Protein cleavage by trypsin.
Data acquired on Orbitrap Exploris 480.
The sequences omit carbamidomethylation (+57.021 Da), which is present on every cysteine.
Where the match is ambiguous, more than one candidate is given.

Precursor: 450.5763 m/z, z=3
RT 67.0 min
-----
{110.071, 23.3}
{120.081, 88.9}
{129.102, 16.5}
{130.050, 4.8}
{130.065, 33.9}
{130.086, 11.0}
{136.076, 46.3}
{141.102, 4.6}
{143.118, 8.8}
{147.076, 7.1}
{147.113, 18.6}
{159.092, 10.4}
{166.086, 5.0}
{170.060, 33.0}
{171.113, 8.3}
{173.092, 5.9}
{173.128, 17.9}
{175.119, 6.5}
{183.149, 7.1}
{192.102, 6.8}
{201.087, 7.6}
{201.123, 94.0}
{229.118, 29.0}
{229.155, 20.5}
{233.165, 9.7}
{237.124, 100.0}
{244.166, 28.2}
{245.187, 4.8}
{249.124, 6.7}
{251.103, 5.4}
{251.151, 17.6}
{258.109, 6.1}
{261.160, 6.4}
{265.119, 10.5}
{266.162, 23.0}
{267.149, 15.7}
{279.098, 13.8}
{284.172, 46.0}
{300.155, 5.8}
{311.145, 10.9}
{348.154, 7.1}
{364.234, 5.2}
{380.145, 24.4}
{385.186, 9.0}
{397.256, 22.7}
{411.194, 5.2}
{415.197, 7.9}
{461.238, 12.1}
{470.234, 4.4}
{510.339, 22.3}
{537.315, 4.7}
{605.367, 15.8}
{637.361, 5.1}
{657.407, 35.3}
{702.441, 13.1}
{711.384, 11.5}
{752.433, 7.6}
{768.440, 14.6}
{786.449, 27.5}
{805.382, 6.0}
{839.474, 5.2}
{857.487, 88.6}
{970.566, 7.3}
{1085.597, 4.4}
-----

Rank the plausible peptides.
TYDIAEFLIHK [99%]

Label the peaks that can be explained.
147.113: y1, 284.172: y2, 397.256: y3, 510.339: y4, 657.407: y5, 786.449: y6, 857.487: y7, 970.566: y8, 1085.597: y9, 265.119: b2, 380.145: b3, 129.102: y1-H2O, 130.086: y1-NH3, 266.162: y2-H2O, 768.440: y6-H2O, 839.474: y7-H2O, 237.124: a2, 173.092: internal AE-CO, 201.087: internal AE, 201.123: internal DI-CO, 229.118: internal DI, 233.165: internal FL-CO, 251.103: internal YD-CO, 251.151: internal IH, 261.160: internal FL, 279.098: internal YD, 300.155: internal DIA, 348.154: internal AEF, 364.234: internal LIH, 461.238: internal IAEF, 110.071: imm(H), 120.081: imm(F), 136.076: imm(Y)